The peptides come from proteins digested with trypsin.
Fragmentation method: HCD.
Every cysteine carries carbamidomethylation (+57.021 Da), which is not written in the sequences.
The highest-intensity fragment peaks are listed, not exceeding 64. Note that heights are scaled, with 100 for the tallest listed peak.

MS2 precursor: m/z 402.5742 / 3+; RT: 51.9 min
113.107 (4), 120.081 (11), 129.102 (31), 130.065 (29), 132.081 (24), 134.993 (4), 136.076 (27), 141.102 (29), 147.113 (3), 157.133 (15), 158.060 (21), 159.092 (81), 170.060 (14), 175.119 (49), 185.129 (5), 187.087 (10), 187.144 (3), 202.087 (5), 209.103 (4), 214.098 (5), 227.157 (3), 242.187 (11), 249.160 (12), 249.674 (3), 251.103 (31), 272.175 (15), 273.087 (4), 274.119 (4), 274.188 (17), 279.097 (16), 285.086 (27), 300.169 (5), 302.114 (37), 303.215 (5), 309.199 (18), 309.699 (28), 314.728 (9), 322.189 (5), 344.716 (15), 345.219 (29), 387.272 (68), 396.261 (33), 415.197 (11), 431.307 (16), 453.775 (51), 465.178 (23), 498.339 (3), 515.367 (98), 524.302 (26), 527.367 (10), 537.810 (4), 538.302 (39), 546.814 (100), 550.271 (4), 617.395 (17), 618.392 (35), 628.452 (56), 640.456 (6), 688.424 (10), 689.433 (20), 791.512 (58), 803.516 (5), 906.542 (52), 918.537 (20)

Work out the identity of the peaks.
[(136.076, "immonium Y"), (159.092, "immonium W"), (175.119, "y1"), (242.187, "internal-LK"), (249.674, "y4-NH3^2"), (251.103, "internal-DY-CO"), (272.175, "a2"), (274.119, "internal-WD-CO"), (274.188, "y2"), (279.097, "internal-DY"), (300.169, "b2"), (302.114, "internal-WD"), (314.728, "y5^2"), (387.272, "y3"), (396.261, "y6^2"), (415.197, "b3"), (453.775, "y7^2"), (465.178, "internal-WDY"), (498.339, "y4-NH3"), (515.367, "y4"), (537.810, "y8-H2O^2"), (538.302, "y8-NH3^2"), (546.814, "y8^2"), (628.452, "y5"), (791.512, "y6"), (906.542, "y7")]

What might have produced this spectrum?
IWDYLKLVR, probability 99%